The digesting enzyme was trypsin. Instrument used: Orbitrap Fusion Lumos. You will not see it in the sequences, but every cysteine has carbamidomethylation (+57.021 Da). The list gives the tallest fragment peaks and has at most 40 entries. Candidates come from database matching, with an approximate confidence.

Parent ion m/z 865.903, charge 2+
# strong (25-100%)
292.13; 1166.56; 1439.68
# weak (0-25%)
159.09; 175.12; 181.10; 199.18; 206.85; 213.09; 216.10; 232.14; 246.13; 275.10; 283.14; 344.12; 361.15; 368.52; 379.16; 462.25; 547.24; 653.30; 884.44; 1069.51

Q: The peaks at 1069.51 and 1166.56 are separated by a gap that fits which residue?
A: gap=97.05; residue=proline (P); residue mass=97.05

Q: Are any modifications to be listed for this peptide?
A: The answer is no.

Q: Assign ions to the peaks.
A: 175.12: y1 +R, 232.14: y2 +G, 462.25: y4 +MV, 884.44: y8, 1069.51: y10 +GQ, 1166.56: y11 +P, 1439.68: y13 +SW, 292.13: b2 +YQ, 379.16: b3 +S, 275.10: b2-NH3, 361.15: b3-H2O, 216.10: internal QS, 283.14: internal PGQ, 159.09: imm W

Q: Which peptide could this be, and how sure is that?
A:
1. YQSWPGQSTAYMVGR (very high, 99%)

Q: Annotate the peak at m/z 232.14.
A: m/z 232.14 is labelled y2, which refers to the last 2 residues (GR), charge 1+.